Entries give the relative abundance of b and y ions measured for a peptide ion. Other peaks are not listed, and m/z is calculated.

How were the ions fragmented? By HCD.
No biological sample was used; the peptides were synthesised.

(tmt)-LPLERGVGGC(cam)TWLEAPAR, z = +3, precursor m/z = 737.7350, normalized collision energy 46
172.11,200 [y3^2+]|175.12,8198 [y1]|246.16,600 [y2]|343.21,3601 [y3]|343.25,10000 [b1]|414.25,8901 [y4]|419.77,500 [b5^2+]|440.31,600 [b2]|448.28,200 [b6^2+]|497.82,200 [b7^2+]|
543.29,2200 [y5]|553.39,2200 [b3]|554.84,500 [b9^2+]|634.85,1000 [b10^2+]|656.37,1801 [y6]|682.43,1400 [b4]|685.38,1700 [b11^2+]|778.42,800 [b12^2+]|834.96,400 [b13^2+]|842.45,1000 [y7]|
899.48,400 [b14^2+]|934.98,500 [y17^2+]|943.50,600 [y8]|1160.55,300 [y10]|1217.57,1100 [y11]|1316.64,200 [y12]|1369.75,200 [b11]|1373.66,700 [y13]

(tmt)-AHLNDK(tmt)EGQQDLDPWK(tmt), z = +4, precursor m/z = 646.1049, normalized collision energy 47
219.64,1500 [b2^2+]|276.18,500 [b3^2+]|301.21,4900 [b1]|330.21,2000 [y3^2+]|333.20,1000 [b4^2+]|376.28,10000 [y1]|379.90,900 [b6^3+]|390.71,1400 [b5^2+]|422.91,600 [b7^3+]|438.27,8101 [b2]|
441.92,700 [b8^3+]|484.61,200 [b9^3+]|551.35,900 [b3]|562.36,6201 [y2]|569.34,600 [b6^2+]|633.86,600 [b7^2+]|659.41,4399 [y3]|662.37,600 [b8^2+]|665.39,400 [b4]|726.40,400 [b9^2+]|
774.43,300 [y4]|780.42,1100 [b5]|790.43,200 [b10^2+]|847.95,300 [b11^2+]

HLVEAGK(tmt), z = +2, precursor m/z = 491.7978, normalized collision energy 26
251.15,9902 [b2]|350.22,2200 [b3]|376.28,500 [y1]|433.30,2300 [y2]|479.26,1200 [b4]|504.33,2300 [y3]|550.30,500 [b5]|633.38,4500 [y4]|732.45,10000 [y5]|845.53,1600 [y6]

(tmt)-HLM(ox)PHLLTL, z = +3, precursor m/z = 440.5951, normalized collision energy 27
132.10,2000 [y1]|184.12,100 [b1^2+]|233.15,3201 [y2]|240.66,200 [b2^2+]|314.18,600 [b3^2+]|367.23,800 [b1]|431.23,10000 [b5^2+]|480.31,500 [b2]|487.78,7598 [b6^2+]|544.32,3501 [b7^2+]|
594.84,1000 [b8^2+]|627.35,1100 [b3]|693.43,100 [y6]|861.46,200 [b5]

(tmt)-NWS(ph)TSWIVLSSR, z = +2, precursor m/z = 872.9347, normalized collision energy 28
175.12,3601 [y1]|344.21,10000 [b1]|349.18,5200 [y3]|462.27,4299 [y4]|530.29,3799 [b2]|561.34,4099 [y5]|674.42,2900 [y6]|860.50,2600 [y7]|947.53,3201 [y8]|1048.58,8799 [y9]|
1184.53,1700 [b7]

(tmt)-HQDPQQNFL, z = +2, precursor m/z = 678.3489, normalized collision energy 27
279.17,700 [y2]|367.23,500 [b1]|393.21,500 [y3]|418.22,800 [b5^2+]|482.25,3101 [b6^2+]|495.29,700 [b2]|521.27,300 [y4]|539.27,10000 [b7^2+]|610.31,3999 [b3]|612.80,7202 [b8^2+]|
707.37,200 [b4]|746.38,1000 [y6]|835.43,1801 [b5]|861.41,100 [y7]|963.48,1300 [b6]|1077.53,400 [b7]

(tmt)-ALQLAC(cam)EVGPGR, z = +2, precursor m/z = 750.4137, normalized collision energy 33
175.12,2500 [y1]|232.14,300 [y2]|301.21,10000 [b1]|329.19,1400 [y3]|386.21,3401 [y4]|414.29,6001 [b2]|485.28,5298 [y5]|542.35,6299 [b3]|614.33,700 [y6]|655.43,3301 [b4]|
726.47,3201 [b5]|774.36,1400 [y7]|845.39,2800 [y8]|886.50,1200 [b6]|958.48,2100 [y9]|1015.54,2900 [b7]|1086.54,2000 [y10]|1114.61,1200 [b8]|1171.63,1100 [b9]|1199.62,2000 [y11]|
1325.71,400 [b11]

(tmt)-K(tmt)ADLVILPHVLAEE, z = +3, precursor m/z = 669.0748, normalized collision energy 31
277.10,357 [y2]|348.14,238 [y3]|387.25,1906 [b3^2+]|443.79,357 [b4^2+]|461.22,238 [y4]|493.33,2144 [b5^2+]|549.87,5119 [b6^2+]|606.41,10000 [b7^2+]|654.94,1190 [b8^2+]|723.47,1667 [b9^2+]|
773.00,238 [b10^2+]|773.49,357 [b3]|794.40,238 [y7]|1098.73,119 [b6]|1211.81,238 [b7]

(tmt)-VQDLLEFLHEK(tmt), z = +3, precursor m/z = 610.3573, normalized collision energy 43
321.69,5200 [y3^2+]|329.24,1600 [b1]|376.28,6299 [y1]|378.23,400 [y4^2+]|451.77,100 [y5^2+]|457.30,1200 [b2]|505.32,9199 [y2]|572.32,10000 [b3]|642.38,5200 [y3]|685.41,6602 [b4]|
755.46,1100 [y4]|798.49,3501 [b5]|902.53,500 [y5]|927.53,5298 [b6]|1031.57,300 [y6]|1074.60,1200 [b7]|1144.66,100 [y7]|1187.69,300 [b8]

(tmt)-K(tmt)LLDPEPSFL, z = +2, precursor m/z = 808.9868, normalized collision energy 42
279.17,6317 [y2]|366.20,1053 [y3]|463.26,3159 [y4]|513.34,2106 [b5^2+]|577.86,4740 [b6^2+]|587.43,7898 [b1]|626.39,527 [b7^2+]|700.51,3686 [b2]|813.60,2106 [b3]|928.62,10000 [b4]|
1154.72,1053 [b6]